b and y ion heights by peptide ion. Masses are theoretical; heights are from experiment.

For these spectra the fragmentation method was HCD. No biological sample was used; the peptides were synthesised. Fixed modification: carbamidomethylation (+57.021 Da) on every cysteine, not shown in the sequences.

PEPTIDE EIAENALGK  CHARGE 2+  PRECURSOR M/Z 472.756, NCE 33
```text
147.113 108 "y1"
204.134 522 "y2"
243.134 93 "b2"
314.171 22 "b3"
317.218 344 "y3"
351.693 21 "y7^2"
388.255 214 "y4"
502.298 509 "y5"
631.341 381 "y6"
702.378 999 "y7"
815.462 23 "y8"
```

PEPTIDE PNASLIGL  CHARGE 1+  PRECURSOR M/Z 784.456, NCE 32
```text
212.103 619 "b2"
283.140 999 "b3"
302.207 70 "y3"
370.172 729 "b4"
483.256 859 "b5"
596.340 310 "b6"
653.362 50 "b7"
```

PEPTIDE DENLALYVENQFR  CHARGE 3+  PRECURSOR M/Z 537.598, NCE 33
```text
175.119 155 "y1"
225.627 3 "y3^2"
245.077 132 "b2"
282.648 7 "y4^2"
322.187 127 "y2"
359.120 230 "b3"
396.704 11 "y6^2"
450.246 101 "y3"
472.204 178 "b4"
478.235 7 "y7^2"
543.241 248 "b5"
564.289 549 "y4"
656.325 155 "b6"
693.331 999 "y5"
792.400 530 "y6"
819.388 57 "b7"
955.463 245 "y7"
1068.547 70 "y8"
1139.584 54 "y9"
```

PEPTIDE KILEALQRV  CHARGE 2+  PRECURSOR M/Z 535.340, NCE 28
```text
242.186 200 "b2"
274.187 37 "y2"
355.270 100 "b3"
402.246 75 "y3"
476.801 112 "b8^2"
484.313 50 "b4"
515.330 137 "y4"
555.350 37 "b5"
586.367 312 "y5"
668.434 25 "b6"
715.410 350 "y6"
828.494 999 "y7"
941.578 350 "y8"
```

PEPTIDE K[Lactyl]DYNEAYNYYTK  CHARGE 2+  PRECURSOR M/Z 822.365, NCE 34
```text
147.113 270 "y1"
248.160 359 "y2"
316.150 999 "b2"
411.224 454 "y3"
479.214 448 "b3"
574.287 275 "y4"
688.330 297 "y5"
722.299 103 "b5"
722.307 103 "y11^2"
793.336 72 "b6"
851.393 382 "y6"
922.430 508 "y7"
1051.473 336 "y8"
1165.516 330 "y9"
1328.579 325 "y10"
1443.606 226 "y11"
```

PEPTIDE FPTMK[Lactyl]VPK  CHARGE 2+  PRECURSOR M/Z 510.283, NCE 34
```text
147.113 338 "y1"
244.166 999 "y2"
245.128 193 "b2"
339.170 39 "b5^2"
343.234 109 "y3"
346.176 43 "b3"
436.749 994 "y7^2"
543.350 200 "y4"
674.391 393 "y5"
677.333 69 "b5"
775.438 831 "y6"
872.491 276 "y7"
```

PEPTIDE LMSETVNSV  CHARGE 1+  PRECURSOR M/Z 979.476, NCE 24
```text
245.132 48 "b2"
319.161 178 "y3"
332.164 24 "b3"
418.230 119 "y4"
461.206 107 "b4"
519.277 357 "y5"
562.254 428 "b5"
648.320 95 "y6"
661.323 999 "b6"
735.352 297 "y7"
775.365 595 "b7"
862.398 666 "b8"
866.392 36 "y8"
```

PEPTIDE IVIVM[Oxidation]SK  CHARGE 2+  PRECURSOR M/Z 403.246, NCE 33
```text
147.113 845 "y1"
213.160 999 "b2"
234.145 468 "y2"
381.180 995 "y3"
480.249 765 "y4"
593.333 913 "y5"
```

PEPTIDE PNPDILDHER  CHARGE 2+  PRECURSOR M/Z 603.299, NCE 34
```text
175.119 208 "y1"
212.103 500 "b2"
304.162 40 "y2"
335.169 11 "y5^2"
391.711 32 "y6^2"
424.183 32 "b4"
441.220 387 "y3"
449.225 25 "y7^2"
497.751 257 "y8^2"
537.267 19 "b5"
554.773 34 "y9^2"
556.247 162 "y4"
669.331 225 "y5"
765.378 17 "b7"
782.416 319 "y6"
897.442 165 "y7"
994.495 999 "y8"
1108.538 69 "y9"
```

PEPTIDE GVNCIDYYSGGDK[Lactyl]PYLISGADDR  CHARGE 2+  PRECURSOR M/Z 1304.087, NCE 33
```text
136.074 77 "imm(Y)"
157.097 95 "b2"
175.119 556 "y1"
271.140 167 "b3"
290.146 851 "y2"
405.173 117 "y3"
431.171 26 "b4"
476.210 78 "y4"
533.231 233 "y5"
620.263 999 "y6"
659.282 46 "b6"
711.349 24 "y12^2"
733.348 376 "y7"
846.432 198 "y8"
1009.495 101 "y9"
1106.548 757 "y10"
1306.664 416 "y11"
1421.691 28 "y12"
1478.712 69 "y13"
1535.734 206 "y14"
1622.766 288 "y15"
1785.829 99 "y16"
1948.892 49 "y17"
```

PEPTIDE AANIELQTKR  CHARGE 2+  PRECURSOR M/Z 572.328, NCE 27
```text
175.119 240 "y1"
257.124 480 "b3"
303.214 40 "y2"
323.206 10 "y5^2"
370.208 150 "b4"
387.727 40 "y6^2"
404.262 120 "y3"
444.269 140 "y7^2"
499.251 110 "b5"
501.291 719 "y8^2"
532.320 240 "y4"
536.809 280 "y9^2"
612.335 40 "b6"
645.404 470 "y5"
740.394 20 "b7"
774.447 999 "y6"
887.531 270 "y7"
1001.574 160 "y8"
```

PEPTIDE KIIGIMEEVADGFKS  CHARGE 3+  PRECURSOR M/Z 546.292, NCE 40
```text
106.050 143 "y1"
234.145 999 "y2"
242.186 86 "b2"
355.270 228 "b3"
381.213 114 "y3"
412.292 228 "b4"
438.235 599 "y4"
525.376 970 "b5"
553.262 542 "y5"
624.299 828 "y6"
656.416 400 "b6"
723.367 285 "y7"
785.459 342 "b7"
852.410 171 "y8"
914.502 457 "b8"
981.452 86 "y9"
1013.570 29 "b9"
```

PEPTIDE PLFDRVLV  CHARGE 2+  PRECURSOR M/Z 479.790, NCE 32
```text
118.086 30 "y1"
211.144 160 "b2"
231.170 20 "y2"
315.174 70 "b5^2"
364.708 60 "b6^2"
421.250 30 "b7^2"
473.239 20 "b4"
486.340 100 "y4"
601.367 130 "y5"
629.341 40 "b5"
728.409 60 "b6"
748.435 999 "y6"
841.493 30 "b7"
861.519 579 "y7"
```